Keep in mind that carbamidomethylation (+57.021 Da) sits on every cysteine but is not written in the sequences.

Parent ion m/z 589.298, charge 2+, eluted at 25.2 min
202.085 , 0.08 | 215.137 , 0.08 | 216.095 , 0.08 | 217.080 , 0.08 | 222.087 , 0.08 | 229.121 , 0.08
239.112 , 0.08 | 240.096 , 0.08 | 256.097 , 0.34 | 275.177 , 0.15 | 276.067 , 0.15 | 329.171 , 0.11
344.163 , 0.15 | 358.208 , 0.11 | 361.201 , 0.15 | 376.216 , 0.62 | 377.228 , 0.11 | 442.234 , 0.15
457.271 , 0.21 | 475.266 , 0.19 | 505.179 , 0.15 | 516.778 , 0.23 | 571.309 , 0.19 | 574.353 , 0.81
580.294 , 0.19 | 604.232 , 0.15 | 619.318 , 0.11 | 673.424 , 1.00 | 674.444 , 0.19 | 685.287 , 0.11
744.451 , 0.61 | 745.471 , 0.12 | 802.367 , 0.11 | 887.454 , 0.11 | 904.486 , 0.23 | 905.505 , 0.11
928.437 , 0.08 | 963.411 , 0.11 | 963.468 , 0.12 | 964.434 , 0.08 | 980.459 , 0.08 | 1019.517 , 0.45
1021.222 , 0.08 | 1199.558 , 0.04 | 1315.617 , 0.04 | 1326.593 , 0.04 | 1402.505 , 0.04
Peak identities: 376.216 (y3 +TQK) | 574.353 (y5 +VV) | 673.424 (y6 +V) | 744.451 (y7 +A) | 904.486 (y8 +C) | 1019.517 (y9 +D) | 505.179 (b5) | 604.232 (b6 +V) | 802.367 (b8 +VV) | 358.208 (y3-H2O) | 457.271 (y4-H2O) | 887.454 (y8-NH3) | 256.097 (b3-H2O) | 685.287 (b7-H2O) | 580.294 (p-H2O++) | 217.080 (int TD)
Rank 1: GTDCAVVVTQK - 0.99
Formula: C48H84N14O18S
Backbone bonds with an ion: 6 of 10
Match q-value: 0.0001
Observed mass: 1176.581 Da
Order not shown by the fragments: G1-T2, T9-K11

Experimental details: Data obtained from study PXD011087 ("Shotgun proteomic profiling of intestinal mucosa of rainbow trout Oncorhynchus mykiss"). Sample species: Oncorhynchus mykiss. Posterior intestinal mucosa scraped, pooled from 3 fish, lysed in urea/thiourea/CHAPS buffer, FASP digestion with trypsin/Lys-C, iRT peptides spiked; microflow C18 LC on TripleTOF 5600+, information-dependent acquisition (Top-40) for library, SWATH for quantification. Sample conditions: material: posterior intestinal mucosa; treatment: mock exposure (sterile tryptic soya broth); time: 3 days post exposure; extract: FASP tryptic digest. Proteolytic enzyme: trypsin. Measured on TripleTOF 5600.